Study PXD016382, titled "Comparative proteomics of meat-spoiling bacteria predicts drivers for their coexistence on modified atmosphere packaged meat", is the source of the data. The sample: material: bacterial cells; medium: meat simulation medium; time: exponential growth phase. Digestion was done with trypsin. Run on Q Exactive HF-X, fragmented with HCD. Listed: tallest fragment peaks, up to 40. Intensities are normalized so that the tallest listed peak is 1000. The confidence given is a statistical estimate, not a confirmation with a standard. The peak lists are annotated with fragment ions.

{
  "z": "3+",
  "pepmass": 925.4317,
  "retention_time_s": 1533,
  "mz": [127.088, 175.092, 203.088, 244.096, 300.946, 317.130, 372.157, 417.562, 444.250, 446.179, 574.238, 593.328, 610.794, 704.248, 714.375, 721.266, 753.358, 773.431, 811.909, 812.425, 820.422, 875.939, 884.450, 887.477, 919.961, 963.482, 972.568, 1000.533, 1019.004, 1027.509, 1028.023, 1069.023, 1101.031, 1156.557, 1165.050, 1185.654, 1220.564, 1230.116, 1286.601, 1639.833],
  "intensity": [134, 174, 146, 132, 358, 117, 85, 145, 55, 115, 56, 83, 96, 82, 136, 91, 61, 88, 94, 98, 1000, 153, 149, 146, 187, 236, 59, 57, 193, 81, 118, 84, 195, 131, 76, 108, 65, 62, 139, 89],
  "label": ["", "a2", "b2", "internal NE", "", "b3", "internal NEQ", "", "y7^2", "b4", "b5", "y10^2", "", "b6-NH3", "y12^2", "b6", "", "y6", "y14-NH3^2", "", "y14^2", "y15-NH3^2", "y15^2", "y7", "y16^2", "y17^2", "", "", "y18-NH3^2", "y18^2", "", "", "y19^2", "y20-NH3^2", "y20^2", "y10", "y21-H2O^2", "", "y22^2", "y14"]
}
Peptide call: AMNEQM(+15.99)QSAQPDNQANINQQQNKK
Match confidence: 90%
Alternative assignments: none in contention
Modified residues: oxidation on M6; Chemical formula: C109H180N38O43S2; Cleavages seen: 13 of 23; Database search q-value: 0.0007; Measured neutral mass: 2773.273 Da; Order not fixed by the main ion series: A1-M2, P11-D12, N13-Q14, A15-I17, Q19-K24